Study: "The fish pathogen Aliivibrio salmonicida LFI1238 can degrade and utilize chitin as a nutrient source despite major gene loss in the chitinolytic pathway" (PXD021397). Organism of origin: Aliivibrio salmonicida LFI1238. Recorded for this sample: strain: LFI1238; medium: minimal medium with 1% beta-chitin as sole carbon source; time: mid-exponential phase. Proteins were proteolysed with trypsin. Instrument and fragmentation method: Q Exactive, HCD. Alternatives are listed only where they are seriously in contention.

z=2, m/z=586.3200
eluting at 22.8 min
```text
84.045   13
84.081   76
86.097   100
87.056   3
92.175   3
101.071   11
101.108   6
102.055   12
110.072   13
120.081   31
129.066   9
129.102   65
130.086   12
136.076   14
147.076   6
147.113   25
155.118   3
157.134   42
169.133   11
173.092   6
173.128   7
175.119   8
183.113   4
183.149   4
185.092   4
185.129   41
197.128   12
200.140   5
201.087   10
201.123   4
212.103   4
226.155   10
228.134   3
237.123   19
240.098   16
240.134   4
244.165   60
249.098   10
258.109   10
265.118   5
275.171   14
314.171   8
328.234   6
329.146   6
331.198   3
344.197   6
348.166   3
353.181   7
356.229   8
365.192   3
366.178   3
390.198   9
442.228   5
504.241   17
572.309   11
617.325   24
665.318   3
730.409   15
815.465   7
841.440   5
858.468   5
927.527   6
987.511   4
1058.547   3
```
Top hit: LAEQLLNDGAK - 0.99
PTMs: none | Error: +0.8 ppm | Share of listed intensity explained: 60% | Bonds covered: 9 of 10 | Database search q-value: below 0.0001 | Protein match: Porphobilinogen deaminase (hemC, B6EPK1) | Protein positions: 291-301 | Organism: Aliivibrio salmonicida | Order taken from the database: G9-A10
Ion assignments:
```text
84.045   13 = immonium E-H2O
84.081   76 = immonium K-NH3
86.097   100 = immonium L/I
87.056   3 = immonium N
92.175   3 = none
101.071   11 = immonium Q
101.108   6 = immonium K
102.055   12 = immonium E
110.072   13 = none
120.081   31 = none
129.066   9 = none
129.102   65 = y1-H2O
130.086   12 = y1-NH3
136.076   14 = none
147.076   6 = none
147.113   25 = y1
155.118   3 = none
157.134   42 = a2
169.133   11 = none
173.092   6 = none
173.128   7 = none
175.119   8 = none
183.113   4 = none
183.149   4 = none
185.092   4 = none
185.129   41 = b2
197.128   12 = none
200.140   5 = y2-H2O
201.087   10 = none
201.123   4 = y2-NH3
212.103   4 = none
226.155   10 = none
228.134   3 = none
237.123   19 = none
240.098   16 = none
240.134   4 = none
244.165   60 = none
249.098   10 = none
258.109   10 = none
265.118   5 = none
275.171   14 = y3
314.171   8 = b3
328.234   6 = none
329.146   6 = AEQ internal
331.198   3 = none
344.197   6 = none
348.166   3 = none
353.181   7 = none
356.229   8 = none
365.192   3 = none
366.178   3 = none
390.198   9 = y4
442.228   5 = b4
504.241   17 = y5
572.309   11 = none
617.325   24 = y6
665.318   3 = none
730.409   15 = y7
815.465   7 = none
841.440   5 = y8-NH3
858.468   5 = y8
927.527   6 = none
987.511   4 = y9
1058.547   3 = y10
```